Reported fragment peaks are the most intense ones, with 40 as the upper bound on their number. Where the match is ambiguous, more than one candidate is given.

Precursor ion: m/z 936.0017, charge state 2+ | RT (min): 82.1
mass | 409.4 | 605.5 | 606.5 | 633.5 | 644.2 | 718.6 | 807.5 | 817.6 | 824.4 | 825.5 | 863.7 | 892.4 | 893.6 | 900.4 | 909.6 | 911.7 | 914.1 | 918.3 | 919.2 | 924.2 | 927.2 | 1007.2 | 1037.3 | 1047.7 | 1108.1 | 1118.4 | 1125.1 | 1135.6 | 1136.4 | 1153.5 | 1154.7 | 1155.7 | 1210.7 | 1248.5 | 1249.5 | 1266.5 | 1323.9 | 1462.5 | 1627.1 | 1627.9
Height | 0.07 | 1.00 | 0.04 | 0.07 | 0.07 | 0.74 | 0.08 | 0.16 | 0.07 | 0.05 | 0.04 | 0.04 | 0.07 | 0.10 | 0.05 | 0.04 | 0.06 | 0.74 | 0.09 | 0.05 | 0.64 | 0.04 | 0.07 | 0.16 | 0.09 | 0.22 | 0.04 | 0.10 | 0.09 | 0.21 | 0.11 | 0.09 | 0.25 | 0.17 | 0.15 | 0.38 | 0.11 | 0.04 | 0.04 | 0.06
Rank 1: QNASFLYETVLPVVER(+6) (firm, 99%)
Explained intensity: 83%
Bonds covered: 8 of 15
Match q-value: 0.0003
Protein: Exocyst complex component 8 (Exoc8, Q6PGF7)
Order taken from the database: Q1-F5, P12-V13, V14-R16
Assignments: 409.4 is y3, 605.5 is y5, 606.5 is y5 isotope, 633.5 is a6, 644.2 is b6-NH3, 718.6 is y6, 807.5 is b7-NH3, 817.6 is y7, 824.4 is b7, 918.3 is y8, 919.2 is y8 isotope, 927.2 is parent-H2O++, 1037.3 is b9-NH3, 1047.7 is y9, 1135.6 is b10-H2O, 1136.4 is b10-H2O isotope, 1153.5 is b10, 1154.7 is b10 isotope, 1210.7 is y10, 1248.5 is b11-H2O, 1249.5 is b11-H2O isotope, 1266.5 is b11, 1323.9 is y11

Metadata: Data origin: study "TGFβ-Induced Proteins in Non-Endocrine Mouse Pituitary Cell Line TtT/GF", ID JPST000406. The sample material stems from Mus musculus. Protease: trypsin. What were the spectra measured on? LTQ Orbitrap. Expect fragment mass errors of up to 0.5 m/z.